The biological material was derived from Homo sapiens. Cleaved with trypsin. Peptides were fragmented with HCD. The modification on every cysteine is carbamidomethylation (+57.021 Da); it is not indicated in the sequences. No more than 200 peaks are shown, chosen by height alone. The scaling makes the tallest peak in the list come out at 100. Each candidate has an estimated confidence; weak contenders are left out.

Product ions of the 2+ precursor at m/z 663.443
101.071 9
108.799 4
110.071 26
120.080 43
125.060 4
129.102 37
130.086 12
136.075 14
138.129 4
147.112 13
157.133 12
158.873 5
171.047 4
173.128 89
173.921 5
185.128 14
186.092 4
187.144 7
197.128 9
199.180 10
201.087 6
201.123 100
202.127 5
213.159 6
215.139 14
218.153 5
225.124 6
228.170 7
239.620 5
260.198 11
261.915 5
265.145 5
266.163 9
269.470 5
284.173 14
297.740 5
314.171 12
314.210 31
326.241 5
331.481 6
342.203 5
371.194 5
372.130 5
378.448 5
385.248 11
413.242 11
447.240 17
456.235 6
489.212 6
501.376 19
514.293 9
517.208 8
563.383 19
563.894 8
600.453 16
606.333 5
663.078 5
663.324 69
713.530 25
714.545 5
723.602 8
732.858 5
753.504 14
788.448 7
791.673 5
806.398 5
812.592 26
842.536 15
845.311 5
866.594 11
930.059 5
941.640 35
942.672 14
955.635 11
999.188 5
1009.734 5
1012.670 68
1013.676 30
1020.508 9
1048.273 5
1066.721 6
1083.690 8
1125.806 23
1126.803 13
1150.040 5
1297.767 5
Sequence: SLIAEVLVKILK
Probability: 99%
Elemental formula: C63H116N14O16
Share of listed intensity explained: 53%
Bonds covered: 9 of 11
Protein: Secretoglobin family 1D member 2 (SCGB1D2, O95969)
Protein positions: 75-86
Organism: Homo sapiens
Observed mass: 1324.871 Da
Marked peaks: 129.102 y1-H2O | 130.086 y1-NH3 | 147.112 y1 | 157.133 int IA-CO | 173.128 a2 | 185.128 int IA | 201.087 int AE | 201.123 b2 | 202.127 b2 iso1 | 213.159 int VL | 228.170 int VK | 260.198 y2 | 314.171 int IAE | 314.210 b3 | 342.203 int EVL | 385.248 b4 | 413.242 int IAEV | 501.376 y4 | 514.293 b5 | 563.383 y10^2+ | 600.453 y5 | 713.530 y6 | 812.592 y7 | 941.640 y8 | 1012.670 y9 | 1013.676 y9 iso1